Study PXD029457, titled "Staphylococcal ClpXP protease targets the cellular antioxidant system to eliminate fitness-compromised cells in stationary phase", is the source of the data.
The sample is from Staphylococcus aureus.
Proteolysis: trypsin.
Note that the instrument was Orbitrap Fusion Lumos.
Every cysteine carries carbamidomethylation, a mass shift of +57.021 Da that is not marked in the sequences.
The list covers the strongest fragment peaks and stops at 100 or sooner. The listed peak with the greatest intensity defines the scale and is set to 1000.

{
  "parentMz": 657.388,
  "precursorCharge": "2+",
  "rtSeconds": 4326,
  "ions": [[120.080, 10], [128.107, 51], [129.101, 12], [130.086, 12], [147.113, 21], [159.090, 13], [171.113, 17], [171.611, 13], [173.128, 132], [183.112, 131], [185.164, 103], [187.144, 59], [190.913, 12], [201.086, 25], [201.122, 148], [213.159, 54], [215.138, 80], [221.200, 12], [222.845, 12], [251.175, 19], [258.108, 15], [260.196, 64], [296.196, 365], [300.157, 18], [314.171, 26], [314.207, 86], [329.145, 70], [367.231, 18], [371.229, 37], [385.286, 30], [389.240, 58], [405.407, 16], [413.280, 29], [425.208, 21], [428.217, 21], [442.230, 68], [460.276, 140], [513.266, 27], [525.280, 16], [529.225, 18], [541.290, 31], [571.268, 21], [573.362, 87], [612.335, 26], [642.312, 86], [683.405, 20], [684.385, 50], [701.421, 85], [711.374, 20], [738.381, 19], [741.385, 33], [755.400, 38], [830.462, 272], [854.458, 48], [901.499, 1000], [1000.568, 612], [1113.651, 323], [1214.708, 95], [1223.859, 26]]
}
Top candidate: VTLVAEQIAELK, 0.99
Formula: C59H104N14O19 | Share of listed intensity explained: 87% | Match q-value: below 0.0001 | Observed mass: 1312.761 Da
Peak identities:
mz,ion
147.113,y1
260.196,y2
389.240,y3
460.276,y4
573.362,y5
701.421,y6
830.462,y7
901.499,y8
1000.568,y9
1113.651,y10
1214.708,y11
201.122,b2
314.207,b3
413.280,b4
129.101,y1-H2O
130.086,y1-NH3
371.229,y3-H2O
683.405,y6-H2O
684.385,y6-NH3
183.112,b2-H2O
296.196,b3-H2O
173.128,a2
171.113,internal VA
185.164,internal LV-CO
187.144,internal TL-CO
201.086,internal AE
213.159,internal LV
215.138,internal TL
258.108,internal EQ
300.157,internal VAE
314.171,internal IAE
329.145,internal AEQ
428.217,internal VAEQ
442.230,internal AEQI